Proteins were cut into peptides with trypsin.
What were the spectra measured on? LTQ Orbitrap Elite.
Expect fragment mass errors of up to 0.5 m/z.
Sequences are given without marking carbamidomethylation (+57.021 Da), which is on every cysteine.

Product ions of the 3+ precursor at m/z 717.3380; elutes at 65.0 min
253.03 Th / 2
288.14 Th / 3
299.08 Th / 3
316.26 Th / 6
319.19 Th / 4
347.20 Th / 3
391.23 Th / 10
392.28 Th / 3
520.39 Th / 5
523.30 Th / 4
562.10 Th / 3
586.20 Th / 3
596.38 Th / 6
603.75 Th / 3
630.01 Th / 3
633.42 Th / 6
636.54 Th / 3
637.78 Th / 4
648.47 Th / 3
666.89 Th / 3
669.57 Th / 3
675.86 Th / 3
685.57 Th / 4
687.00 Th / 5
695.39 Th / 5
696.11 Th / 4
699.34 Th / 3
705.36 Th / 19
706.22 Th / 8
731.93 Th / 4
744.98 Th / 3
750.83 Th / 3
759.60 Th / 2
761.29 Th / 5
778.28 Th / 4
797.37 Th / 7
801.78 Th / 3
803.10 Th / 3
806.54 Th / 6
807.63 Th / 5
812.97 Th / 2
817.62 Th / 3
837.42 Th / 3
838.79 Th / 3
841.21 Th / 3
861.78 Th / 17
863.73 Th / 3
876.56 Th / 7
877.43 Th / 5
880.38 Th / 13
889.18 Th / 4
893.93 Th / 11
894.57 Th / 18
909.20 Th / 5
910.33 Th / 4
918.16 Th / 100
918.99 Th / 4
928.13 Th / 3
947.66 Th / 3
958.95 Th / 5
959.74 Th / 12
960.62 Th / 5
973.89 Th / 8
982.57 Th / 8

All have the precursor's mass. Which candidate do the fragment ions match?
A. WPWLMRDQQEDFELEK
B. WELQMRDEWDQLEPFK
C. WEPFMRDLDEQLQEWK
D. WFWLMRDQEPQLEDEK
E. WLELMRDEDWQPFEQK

B. How many b and y ions match? 4 for A, 17 for B, 5 for C, 9 for D and 4 for E.

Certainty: 99%
Annotation: 316.26 b2, 391.23 y3, 392.28 y3 M+1, 520.39 y4, 633.42 y5, 861.78 y13²⁺, 876.56 y7, 880.38 b13²⁺, 918.16 y14²⁺, 959.74 b7, 960.62 b7 M+1